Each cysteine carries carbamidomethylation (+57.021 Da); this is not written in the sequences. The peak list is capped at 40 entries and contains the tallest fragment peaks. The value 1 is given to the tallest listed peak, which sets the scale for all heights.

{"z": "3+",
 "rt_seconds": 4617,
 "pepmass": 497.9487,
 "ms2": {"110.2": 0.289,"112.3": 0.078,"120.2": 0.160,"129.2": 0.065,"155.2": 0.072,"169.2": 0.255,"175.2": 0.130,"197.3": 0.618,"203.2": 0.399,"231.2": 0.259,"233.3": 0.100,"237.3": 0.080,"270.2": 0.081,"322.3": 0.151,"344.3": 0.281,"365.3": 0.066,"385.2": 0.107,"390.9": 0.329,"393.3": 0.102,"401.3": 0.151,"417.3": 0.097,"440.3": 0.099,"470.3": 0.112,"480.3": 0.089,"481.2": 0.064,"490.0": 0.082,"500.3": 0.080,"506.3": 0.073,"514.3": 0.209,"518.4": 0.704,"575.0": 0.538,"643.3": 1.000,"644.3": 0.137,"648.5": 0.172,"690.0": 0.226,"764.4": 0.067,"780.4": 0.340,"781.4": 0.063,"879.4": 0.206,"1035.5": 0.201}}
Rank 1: (+26.02)-IGFIGVVHPELER, probability 0.75
Fragment matches: y1+ = 175.2 | y3+ = 417.3 | y5+ = 643.3 | y5++ = 322.3 | y6+ = 780.4 | y6++ = 390.9 | y7+ = 879.4 | y7++ = 440.3 | y8++ = 490.0 | y9+ = 1035.5 | y9++ = 518.4 | y10++ = 575.0 | y11++ = 648.5 | b2+ = 197.3 | b3+ = 344.3 | b5+ = 514.3 | a1+ = 112.3 | a2+ = 169.2 | immonium H = 110.2 | immonium F = 120.2 | y5+ 13C = 644.3 | y6+ 13C = 781.4

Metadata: Sample from Salmonella phage SPN3US. Sample conditions: material: cells; medium: M9CA medium with glucose. Enzyme used for proteolysis: trypsin. Measurements were performed with Orbitrap Fusion Lumos as the instrument. Fragment tolerance: 0.5 m/z.